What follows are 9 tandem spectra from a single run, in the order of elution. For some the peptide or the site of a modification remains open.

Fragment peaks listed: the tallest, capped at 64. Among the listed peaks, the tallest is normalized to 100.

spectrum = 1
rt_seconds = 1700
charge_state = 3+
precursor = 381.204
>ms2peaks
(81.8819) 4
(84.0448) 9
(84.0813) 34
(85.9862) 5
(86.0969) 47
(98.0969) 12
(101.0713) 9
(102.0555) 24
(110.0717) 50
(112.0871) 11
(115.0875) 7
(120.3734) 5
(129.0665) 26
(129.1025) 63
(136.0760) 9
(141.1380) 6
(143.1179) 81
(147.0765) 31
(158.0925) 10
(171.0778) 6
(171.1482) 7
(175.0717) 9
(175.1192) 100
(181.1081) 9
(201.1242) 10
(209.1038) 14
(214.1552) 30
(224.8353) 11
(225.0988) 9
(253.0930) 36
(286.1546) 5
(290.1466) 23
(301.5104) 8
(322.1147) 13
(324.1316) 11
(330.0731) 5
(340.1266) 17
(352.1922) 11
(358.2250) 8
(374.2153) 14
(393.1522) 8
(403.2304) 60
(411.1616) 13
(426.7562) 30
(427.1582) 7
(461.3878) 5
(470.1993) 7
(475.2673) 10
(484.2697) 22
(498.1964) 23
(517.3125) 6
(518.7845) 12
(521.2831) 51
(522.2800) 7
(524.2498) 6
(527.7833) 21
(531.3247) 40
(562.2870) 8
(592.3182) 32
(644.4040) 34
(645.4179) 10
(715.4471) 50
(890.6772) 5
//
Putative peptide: SSDHALKLDR (confidence 0.99)
Bonds covered: 9 of 9
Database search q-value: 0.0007
Order not fixed by the main ion series: none
Labelled peaks: 84.0813 -> K-NH3 immonium; 86.0969 -> L/I immonium; 110.0717 -> H immonium; 112.0871 -> R-NH3 immonium; 147.0765 -> a2; 158.0925 -> y1-NH3; 175.0717 -> b2; 175.1192 -> y1; 181.1081 -> int. HA-CO; 209.1038 -> int. HA; 225.0988 -> int. DH-CO; 253.0930 -> int. DH; 290.1466 -> y2; 322.1147 -> int. SDH-H2O; 324.1316 -> int. DHA; 340.1266 -> int. SDH; 352.1922 -> y9+++; 358.2250 -> y6++; 403.2304 -> y3; 411.1616 -> int. SDHA; 426.7562 -> y7++; 427.1582 -> b4; 470.1993 -> a5; 475.2673 -> y8-H2O++; 484.2697 -> y8++; 498.1964 -> b5; 518.7845 -> y9-H2O++; 527.7833 -> y9++; 531.3247 -> y4; 644.4040 -> y5; 715.4471 -> y6

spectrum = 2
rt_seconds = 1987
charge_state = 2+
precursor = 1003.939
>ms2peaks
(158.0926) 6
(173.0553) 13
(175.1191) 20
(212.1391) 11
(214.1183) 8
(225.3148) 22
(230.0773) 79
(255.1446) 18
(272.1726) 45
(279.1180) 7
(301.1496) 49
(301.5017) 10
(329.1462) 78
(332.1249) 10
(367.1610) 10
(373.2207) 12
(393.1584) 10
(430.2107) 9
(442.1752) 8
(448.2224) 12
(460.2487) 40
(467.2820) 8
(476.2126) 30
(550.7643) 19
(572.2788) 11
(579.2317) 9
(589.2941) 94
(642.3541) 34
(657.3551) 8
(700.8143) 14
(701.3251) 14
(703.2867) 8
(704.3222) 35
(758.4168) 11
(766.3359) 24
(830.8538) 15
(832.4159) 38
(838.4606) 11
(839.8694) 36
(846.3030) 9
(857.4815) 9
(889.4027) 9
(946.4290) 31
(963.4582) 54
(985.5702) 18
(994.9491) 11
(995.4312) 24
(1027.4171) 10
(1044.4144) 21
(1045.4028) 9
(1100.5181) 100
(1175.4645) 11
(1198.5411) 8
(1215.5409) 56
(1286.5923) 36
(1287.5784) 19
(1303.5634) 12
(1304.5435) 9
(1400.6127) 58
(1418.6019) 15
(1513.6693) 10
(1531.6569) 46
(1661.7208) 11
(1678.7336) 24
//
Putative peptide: DGGVFMNADHMKDQ(deam)STPR (confidence 0.99)
Bonds covered: 17 of 17
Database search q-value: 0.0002
Order not fixed by the main ion series: none
Labelled peaks: 158.0926 -> y1-NH3; 173.0553 -> b2; 175.1191 -> y1; 214.1183 -> int. GGV; 230.0773 -> b3; 255.1446 -> y2-NH3; 272.1726 -> y2; 279.1180 -> int. FM; 301.1496 -> a4; 329.1462 -> b4; 373.2207 -> y3; 393.1584 -> int. FMN; 448.2224 -> a5; 460.2487 -> y4; 476.2126 -> b5; 550.7643 -> y9++; 579.2317 -> b11-H2O++; 589.2941 -> y5; 700.8143 -> y12++; 703.2867 -> b7-H2O; 704.3222 -> y6; 766.3359 -> y13++; 830.8538 -> y14-H2O++; 832.4159 -> y7; 839.8694 -> y14++; 889.4027 -> y15++; 946.4290 -> y17++; 963.4582 -> y8; 995.4312 -> precursor-NH3++; 1044.4144 -> b10; 1100.5181 -> y9; 1175.4645 -> b11; 1215.5409 -> y10; 1286.5923 -> y11; 1303.5634 -> b12; 1400.6127 -> y12; 1418.6019 -> b13; 1513.6693 -> y13-H2O; 1531.6569 -> y13; 1661.7208 -> y14-NH3; 1678.7336 -> y14

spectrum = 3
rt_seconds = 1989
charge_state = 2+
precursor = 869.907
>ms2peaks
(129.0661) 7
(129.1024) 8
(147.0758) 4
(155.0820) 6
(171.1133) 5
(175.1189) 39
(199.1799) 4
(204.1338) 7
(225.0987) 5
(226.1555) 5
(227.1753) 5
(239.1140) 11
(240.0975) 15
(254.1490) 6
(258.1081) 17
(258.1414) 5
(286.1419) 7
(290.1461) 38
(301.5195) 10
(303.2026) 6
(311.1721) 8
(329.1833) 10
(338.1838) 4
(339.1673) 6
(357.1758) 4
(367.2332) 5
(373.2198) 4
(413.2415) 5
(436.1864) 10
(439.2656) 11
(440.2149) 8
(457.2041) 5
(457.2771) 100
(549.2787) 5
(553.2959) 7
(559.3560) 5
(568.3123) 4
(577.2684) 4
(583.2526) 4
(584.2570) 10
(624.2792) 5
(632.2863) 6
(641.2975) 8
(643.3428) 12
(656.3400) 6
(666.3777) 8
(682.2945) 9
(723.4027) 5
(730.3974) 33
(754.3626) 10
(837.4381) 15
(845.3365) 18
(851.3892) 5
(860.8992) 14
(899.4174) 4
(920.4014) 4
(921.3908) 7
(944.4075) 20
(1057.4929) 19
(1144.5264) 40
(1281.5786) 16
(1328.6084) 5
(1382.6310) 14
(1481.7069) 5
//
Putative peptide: EQVTHSLVYNYN(deam)DR (confidence 0.95)
Bonds covered: 9 of 13
Source protein: Large ribosomal subunit protein bL20 (rplT, A0ABY6I2H7)
Taxon: Streptomyces peucetius
Order not fixed by the main ion series: E1-Q2, Y9-N12
Labelled peaks: 175.1189 -> y1; 225.0987 -> int. HS; 239.1140 -> int. TH; 240.0975 -> b2-H2O; 258.1081 -> b2; 290.1461 -> y2; 329.1833 -> a3; 338.1838 -> int. VTH; 339.1673 -> b3-H2O; 357.1758 -> b3; 440.2149 -> b4-H2O; 577.2684 -> b5-H2O; 632.2863 -> y10-H2O++; 641.2975 -> y10++; 845.3365 -> y6; 860.8992 -> precursor-H2O++; 944.4075 -> y7; 1057.4929 -> y8; 1144.5264 -> y9; 1281.5786 -> y10; 1382.6310 -> y11; 1481.7069 -> y12

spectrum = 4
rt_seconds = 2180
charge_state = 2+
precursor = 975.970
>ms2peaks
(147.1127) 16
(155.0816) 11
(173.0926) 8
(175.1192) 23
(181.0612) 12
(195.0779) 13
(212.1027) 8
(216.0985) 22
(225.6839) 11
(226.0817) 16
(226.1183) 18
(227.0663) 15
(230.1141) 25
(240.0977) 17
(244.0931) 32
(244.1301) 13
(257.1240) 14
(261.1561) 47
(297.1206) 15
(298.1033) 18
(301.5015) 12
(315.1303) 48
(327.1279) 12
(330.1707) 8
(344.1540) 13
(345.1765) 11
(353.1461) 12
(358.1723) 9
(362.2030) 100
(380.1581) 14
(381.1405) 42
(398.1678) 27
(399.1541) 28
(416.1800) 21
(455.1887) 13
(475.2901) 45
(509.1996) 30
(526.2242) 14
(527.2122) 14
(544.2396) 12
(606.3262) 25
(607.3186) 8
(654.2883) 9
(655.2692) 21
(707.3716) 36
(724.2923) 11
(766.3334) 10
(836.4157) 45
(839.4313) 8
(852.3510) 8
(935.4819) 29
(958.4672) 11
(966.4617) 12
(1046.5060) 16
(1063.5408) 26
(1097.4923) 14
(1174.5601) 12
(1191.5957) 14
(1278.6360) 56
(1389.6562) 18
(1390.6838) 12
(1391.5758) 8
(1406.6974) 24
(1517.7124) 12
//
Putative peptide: QDATQQSQQVETMITNK at M+1 (confidence 0.99)
Bonds covered: 15 of 16
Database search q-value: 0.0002
Source protein: Substrate-binding domain-containing protein (OGH68_29060, A0ABY6IDM4)
Taxon: Streptomyces peucetius
Order not fixed by the main ion series: Q1-D2
Labelled peaks: 147.1127 -> y1; 155.0816 -> int. AT-H2O; 173.0926 -> int. AT; 212.1027 -> int. TQ-H2O; 216.0985 -> a2; 226.0817 -> b2-H2O; 227.0663 -> b2-NH3; 230.1141 -> int. TQ; 244.0931 -> b2; 244.1301 -> y2-NH3; 257.1240 -> int. QQ; 261.1561 -> y2; 297.1206 -> b3-H2O; 298.1033 -> b3-NH3; 315.1303 -> b3; 344.1540 -> int. QQS; 345.1765 -> y3-NH3; 358.1723 -> int. TQQ; 362.2030 -> y3; 398.1678 -> b4-H2O; 399.1541 -> b4-NH3; 416.1800 -> b4; 475.2901 -> y4; 526.2242 -> b5-H2O; 527.2122 -> b5-NH3; 544.2396 -> b5; 606.3262 -> y5; 654.2883 -> b6-H2O; 655.2692 -> b6-NH3; 707.3716 -> y6; 836.4157 -> y7; 935.4819 -> y8; 966.4617 -> precursor-H2O++; 1046.5060 -> y9-NH3; 1063.5408 -> y9; 1097.4923 -> b10-NH3; 1174.5601 -> y10-NH3; 1191.5957 -> y10; 1278.6360 -> y11; 1389.6562 -> y12-NH3; 1406.6974 -> y12; 1517.7124 -> y13-NH3

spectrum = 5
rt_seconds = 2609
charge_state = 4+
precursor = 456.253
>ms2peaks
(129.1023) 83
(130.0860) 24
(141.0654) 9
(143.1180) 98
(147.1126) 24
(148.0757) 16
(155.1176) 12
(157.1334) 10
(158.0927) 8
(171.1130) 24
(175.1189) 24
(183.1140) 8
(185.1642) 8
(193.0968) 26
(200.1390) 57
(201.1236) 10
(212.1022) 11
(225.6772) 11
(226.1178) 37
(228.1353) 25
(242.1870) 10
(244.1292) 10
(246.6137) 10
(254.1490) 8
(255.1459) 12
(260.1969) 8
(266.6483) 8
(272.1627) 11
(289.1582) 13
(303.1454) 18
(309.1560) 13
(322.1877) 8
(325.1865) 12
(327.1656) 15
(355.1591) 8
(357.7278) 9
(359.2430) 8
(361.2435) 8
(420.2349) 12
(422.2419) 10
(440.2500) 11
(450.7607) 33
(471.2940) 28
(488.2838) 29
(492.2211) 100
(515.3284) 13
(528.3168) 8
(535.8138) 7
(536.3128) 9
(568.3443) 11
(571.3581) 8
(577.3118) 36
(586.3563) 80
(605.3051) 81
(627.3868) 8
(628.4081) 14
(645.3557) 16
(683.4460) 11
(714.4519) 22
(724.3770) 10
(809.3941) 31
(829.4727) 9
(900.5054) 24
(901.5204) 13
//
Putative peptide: (cam)-YRDLFGIADKPQTIK (confidence 0.70); none of these (confidence 0.30)
Labelled peaks: 129.1023 -> y1-H2O; 130.0860 -> y1-NH3; 147.1126 -> y1; 193.0968 -> a1; 242.1870 -> y2-H2O; 246.6137 -> b3++; 260.1969 -> y2; 309.1560 -> int. PQT-H2O; 327.1656 -> int. PQT; 357.7278 -> y6++; 361.2435 -> y3; 440.2500 -> int. PQTI; 450.7607 -> y8++; 471.2940 -> y4-H2O; 492.2211 -> b3; 535.8138 -> y10++; 536.3128 -> y10++ isotope; 568.3443 -> y5-H2O; 577.3118 -> a4; 586.3563 -> y5; 605.3051 -> b4; 714.4519 -> y6; 809.3941 -> b6; 829.4727 -> y7

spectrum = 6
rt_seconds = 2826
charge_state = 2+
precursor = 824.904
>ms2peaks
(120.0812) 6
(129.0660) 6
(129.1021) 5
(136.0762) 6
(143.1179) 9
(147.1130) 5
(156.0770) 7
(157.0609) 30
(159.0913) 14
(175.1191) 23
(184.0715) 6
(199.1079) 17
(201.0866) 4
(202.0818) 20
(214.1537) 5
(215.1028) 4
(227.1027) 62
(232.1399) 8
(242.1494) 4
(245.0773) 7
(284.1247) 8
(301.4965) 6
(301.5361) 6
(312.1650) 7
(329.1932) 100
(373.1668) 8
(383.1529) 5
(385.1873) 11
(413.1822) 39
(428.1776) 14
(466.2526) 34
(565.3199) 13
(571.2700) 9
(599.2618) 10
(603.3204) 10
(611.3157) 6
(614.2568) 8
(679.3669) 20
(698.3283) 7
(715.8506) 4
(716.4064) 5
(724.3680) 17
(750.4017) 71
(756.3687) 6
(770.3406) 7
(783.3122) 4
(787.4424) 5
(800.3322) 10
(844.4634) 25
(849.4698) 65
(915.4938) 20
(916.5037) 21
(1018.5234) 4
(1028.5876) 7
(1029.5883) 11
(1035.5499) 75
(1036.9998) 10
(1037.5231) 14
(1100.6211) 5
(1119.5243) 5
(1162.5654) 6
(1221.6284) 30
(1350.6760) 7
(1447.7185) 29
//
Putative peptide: (cam)-GSPEWWVANVHPGR (confidence 0.70); none of these (confidence 0.30)
Labelled peaks: 159.0913 -> W immonium; 175.1191 -> y1; 184.0715 -> b2-H2O; 199.1079 -> int. PE-CO; 202.0818 -> b2; 227.1027 -> int. PE; 232.1399 -> y2; 312.1650 -> y3-NH3; 329.1932 -> y3; 373.1668 -> int. WW; 413.1822 -> int. PEW; 428.1776 -> b4; 466.2526 -> y4; 565.3199 -> y5; 599.2618 -> int. PEWW; 611.3157 -> y10++; 614.2568 -> b5; 679.3669 -> y6; 698.3283 -> int. PEWWV; 715.8506 -> y12-NH3++; 724.3680 -> y12++; 750.4017 -> y7; 800.3322 -> b6; 849.4698 -> y8; 1018.5234 -> y9-NH3; 1035.5499 -> y9; 1221.6284 -> y10; 1350.6760 -> y11; 1447.7185 -> y12

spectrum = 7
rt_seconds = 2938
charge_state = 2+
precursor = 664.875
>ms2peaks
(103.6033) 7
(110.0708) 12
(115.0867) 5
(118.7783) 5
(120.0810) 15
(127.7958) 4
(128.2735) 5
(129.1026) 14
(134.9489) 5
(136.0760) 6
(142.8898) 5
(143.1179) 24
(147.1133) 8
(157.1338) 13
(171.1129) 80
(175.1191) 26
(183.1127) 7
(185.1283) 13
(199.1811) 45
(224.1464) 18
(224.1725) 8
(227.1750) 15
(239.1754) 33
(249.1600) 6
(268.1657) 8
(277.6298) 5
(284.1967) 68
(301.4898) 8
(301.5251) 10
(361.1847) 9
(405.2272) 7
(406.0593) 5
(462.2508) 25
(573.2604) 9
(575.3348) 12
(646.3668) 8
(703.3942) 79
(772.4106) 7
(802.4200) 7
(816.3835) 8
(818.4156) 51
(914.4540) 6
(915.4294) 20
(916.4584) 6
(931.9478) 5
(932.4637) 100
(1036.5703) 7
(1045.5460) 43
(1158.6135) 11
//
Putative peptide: VAIINN(deam)GALGMVR (confidence 0.99)
Bonds covered: 10 of 12
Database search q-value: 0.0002
Source protein: Acetolactate synthase (OGH68_26050, A0ABY6IC68)
Taxon: Streptomyces peucetius
Order not fixed by the main ion series: V1-A2, M11-V12
Labelled peaks: 143.1179 -> a2; 157.1338 -> int. AI-CO; 171.1129 -> b2; 175.1191 -> y1; 185.1283 -> int. AI; 199.1811 -> int. II-CO; 227.1750 -> int. II; 284.1967 -> b3; 405.2272 -> y3; 462.2508 -> y4; 575.3348 -> y5; 646.3668 -> y6; 703.3942 -> y7; 818.4156 -> y8; 915.4294 -> y9-NH3; 932.4637 -> y9; 1045.5460 -> y10

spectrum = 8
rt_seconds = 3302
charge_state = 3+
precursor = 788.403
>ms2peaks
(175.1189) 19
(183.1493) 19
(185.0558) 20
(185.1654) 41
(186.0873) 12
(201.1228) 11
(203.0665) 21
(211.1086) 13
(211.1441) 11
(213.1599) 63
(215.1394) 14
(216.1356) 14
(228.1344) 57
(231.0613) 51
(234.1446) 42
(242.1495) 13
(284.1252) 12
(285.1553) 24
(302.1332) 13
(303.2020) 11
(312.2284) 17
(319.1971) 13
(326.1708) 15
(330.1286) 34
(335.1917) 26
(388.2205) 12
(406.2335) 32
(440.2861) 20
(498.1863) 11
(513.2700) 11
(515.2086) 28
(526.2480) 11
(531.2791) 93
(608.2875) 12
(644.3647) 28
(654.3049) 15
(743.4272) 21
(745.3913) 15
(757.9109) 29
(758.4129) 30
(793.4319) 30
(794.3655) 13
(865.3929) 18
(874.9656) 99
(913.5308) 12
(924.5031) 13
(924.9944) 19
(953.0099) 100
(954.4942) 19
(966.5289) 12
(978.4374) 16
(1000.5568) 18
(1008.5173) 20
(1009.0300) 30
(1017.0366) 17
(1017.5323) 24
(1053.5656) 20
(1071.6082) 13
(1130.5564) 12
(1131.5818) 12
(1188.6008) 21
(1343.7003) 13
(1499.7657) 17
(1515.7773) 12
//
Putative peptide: DDVQGVYAGLRPLLAGESDATSK at M+1 (confidence 0.99)
Bonds covered: 14 of 22
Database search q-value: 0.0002
Source protein: Glycerol-3-phosphate dehydrogenase/oxidase (OGH68_21795, A0ABY6ICY5)
Taxon: Streptomyces peucetius
Order not fixed by the main ion series: G9-R11, P12-L14, G16-E17, S18-D19, S22-K23
Labelled peaks: 183.1493 -> int. PL-CO; 186.0873 -> int. QG; 203.0665 -> a2; 211.1441 -> int. PL; 216.1356 -> y2-H2O; 228.1344 -> int. VQ; 231.0613 -> b2; 234.1446 -> y2; 242.1495 -> int. AGL; 285.1553 -> int. VQG; 302.1332 -> a3; 330.1286 -> b3; 335.1917 -> y3; 388.2205 -> y4-H2O; 406.2335 -> y4; 498.1863 -> b5-NH3; 515.2086 -> b5; 608.2875 -> y6; 757.9109 -> y15++; 758.4129 -> y15++ isotope; 793.4319 -> y16++; 794.3655 -> y8; 865.3929 -> y9; 874.9656 -> y17++; 924.5031 -> y18++; 953.0099 -> y19++; 1008.5173 -> y20-NH3++; 1017.0366 -> y20++; 1017.5323 -> y20++ isotope; 1188.6008 -> y12

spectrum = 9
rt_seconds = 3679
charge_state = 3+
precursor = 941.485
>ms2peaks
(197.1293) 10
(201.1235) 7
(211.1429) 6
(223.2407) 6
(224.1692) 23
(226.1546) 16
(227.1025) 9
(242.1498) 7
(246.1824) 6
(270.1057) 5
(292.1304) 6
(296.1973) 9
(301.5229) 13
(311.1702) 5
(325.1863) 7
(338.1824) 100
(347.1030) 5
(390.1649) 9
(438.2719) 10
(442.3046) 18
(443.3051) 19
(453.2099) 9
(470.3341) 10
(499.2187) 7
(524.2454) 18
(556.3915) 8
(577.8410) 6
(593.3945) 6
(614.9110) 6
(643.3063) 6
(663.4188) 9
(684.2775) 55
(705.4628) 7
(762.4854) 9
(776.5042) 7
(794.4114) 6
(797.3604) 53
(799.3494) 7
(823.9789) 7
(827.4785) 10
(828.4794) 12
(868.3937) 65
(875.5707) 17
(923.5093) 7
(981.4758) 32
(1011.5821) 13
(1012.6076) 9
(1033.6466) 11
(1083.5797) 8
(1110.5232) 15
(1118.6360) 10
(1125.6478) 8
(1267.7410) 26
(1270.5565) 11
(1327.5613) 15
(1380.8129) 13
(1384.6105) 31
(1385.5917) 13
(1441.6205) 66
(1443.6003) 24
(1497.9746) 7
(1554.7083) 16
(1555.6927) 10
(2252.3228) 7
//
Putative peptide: IPKPVVAAVTGYALGGGC(cam)ELALC(cam)ADYR at M+1 (confidence 0.99)
Bonds covered: 18 of 26
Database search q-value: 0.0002
Source protein: Enoyl-CoA hydratase-related protein (OGH68_25760, A0ABY6IED3)
Taxon: Streptomyces peucetius
Order not fixed by the main ion series: I1-P2, K3-A7, T10-G11, Y12-A13, Y26-R27
Labelled peaks: 197.1293 -> int. PV; 201.1235 -> int. VT; 211.1429 -> b2; 226.1546 -> int. PK; 242.1498 -> int. VAA; 292.1304 -> int. GYA; 296.1973 -> int. PVV; 338.1824 -> y2; 347.1030 -> int. GC(cam)E; 438.2719 -> int. PVVAA; 453.2099 -> y3; 524.2454 -> y4; 684.2775 -> y5; 705.4628 -> b7; 776.5042 -> b8; 797.3604 -> y6; 868.3937 -> y7; 875.5707 -> b9; 981.4758 -> y8; 1033.6466 -> b11; 1110.5232 -> y9; 1267.7410 -> b13; 1270.5565 -> y10; 1327.5613 -> y11; 1380.8129 -> b14; 1384.6105 -> y12; 1441.6205 -> y13; 1554.7083 -> y14

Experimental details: The sample comes from Streptomyces peucetius subsp. caesius. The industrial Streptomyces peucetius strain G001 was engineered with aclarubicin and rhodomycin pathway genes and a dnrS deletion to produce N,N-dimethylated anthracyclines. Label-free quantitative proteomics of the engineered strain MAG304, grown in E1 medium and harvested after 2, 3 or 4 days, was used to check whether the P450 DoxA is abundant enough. Biomass lysed in SDS buffer, chloroform-methanol precipitation, RapiGest, DTT/iodoacetamide, trypsin digestion, StageTip C18 desalting; nanoLC (HSS T3 C18) on Q Exactive HF, positive DDA, MaxQuant LFQ. Cleavage enzyme: trypsin. Recorded with HCD fragmentation (instrument: Q Exactive HF).